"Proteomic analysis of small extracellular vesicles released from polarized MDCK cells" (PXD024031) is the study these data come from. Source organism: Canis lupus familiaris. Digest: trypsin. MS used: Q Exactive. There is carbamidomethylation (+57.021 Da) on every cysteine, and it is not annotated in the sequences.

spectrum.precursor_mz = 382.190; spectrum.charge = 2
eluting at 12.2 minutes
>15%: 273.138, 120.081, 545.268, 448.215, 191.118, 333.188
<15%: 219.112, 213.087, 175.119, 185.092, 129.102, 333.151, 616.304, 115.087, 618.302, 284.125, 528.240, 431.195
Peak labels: immonium F = 120.081; y(1) = 175.119; internal PD-CO = 185.092; a(2) = 191.118; internal PD = 213.087; b(2) = 219.112; y(5)++ = 273.138; internal APD = 284.125; y(3) = 333.188; b(4) = 431.195; y(4) = 448.215; y(5)-NH3 = 528.240; y(5) = 545.268; y(6) = 616.304
Shortlist:
* FAPDASR	high
Modified residues: none | Molecular formula: C33H50N10O11 | Matched intensity: 97% | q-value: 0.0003 | Residues whose order the peaks leave open: A5-S6